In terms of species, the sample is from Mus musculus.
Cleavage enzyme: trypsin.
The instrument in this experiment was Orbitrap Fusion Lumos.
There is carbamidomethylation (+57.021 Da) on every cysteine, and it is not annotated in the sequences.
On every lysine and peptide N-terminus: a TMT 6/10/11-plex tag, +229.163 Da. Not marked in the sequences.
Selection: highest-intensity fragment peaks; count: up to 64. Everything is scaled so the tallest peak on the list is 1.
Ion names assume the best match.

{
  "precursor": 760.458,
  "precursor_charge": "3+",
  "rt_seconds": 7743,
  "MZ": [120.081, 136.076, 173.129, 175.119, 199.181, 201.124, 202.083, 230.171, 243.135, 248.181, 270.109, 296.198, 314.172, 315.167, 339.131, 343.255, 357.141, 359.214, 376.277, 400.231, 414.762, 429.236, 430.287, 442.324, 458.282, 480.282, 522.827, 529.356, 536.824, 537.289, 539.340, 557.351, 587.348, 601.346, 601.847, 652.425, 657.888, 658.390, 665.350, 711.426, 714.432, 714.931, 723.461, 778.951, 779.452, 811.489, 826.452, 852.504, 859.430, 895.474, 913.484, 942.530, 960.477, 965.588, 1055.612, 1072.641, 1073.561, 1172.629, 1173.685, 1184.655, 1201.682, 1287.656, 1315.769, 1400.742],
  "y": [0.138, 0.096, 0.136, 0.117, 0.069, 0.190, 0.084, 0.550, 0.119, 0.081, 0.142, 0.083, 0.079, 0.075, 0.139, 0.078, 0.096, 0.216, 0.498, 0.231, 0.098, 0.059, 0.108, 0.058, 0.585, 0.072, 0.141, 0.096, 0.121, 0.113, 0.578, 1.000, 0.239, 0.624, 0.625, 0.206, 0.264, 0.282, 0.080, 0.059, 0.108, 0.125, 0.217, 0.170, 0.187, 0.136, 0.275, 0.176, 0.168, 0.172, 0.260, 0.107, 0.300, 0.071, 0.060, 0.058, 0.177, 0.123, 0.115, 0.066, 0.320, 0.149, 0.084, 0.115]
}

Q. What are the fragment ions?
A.
376.277	y1
539.340	y2
652.425	y3
723.461	y4
852.504	y5
965.588	y6
343.255	b1
414.762	b5(2+)
480.282	b6(2+)
1072.641	b7
536.824	b7(2+)
1201.682	b8
601.346	b8(2+)
657.888	b9(2+)
714.432	b10(2+)
778.951	b11(2+)
811.489	b5-NH3
942.530	b6-NH3
1055.612	b7-NH3
1184.655	b8-NH3
1173.685	a8
314.172	int IEA
136.076	imm(Y)
230.171	intact tag
601.847	b8(2+)+i
658.390	b9(2+)+i
714.931	b10(2+)+i
779.452	b11(2+)+i

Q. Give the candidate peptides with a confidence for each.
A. ITRVEMLEIIEAIYK, probability 0.99

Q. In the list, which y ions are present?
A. y1, y2, y3, y4, y5 and y6.

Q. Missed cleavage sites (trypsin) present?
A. Cleavage did not occur after R3; the total is 1.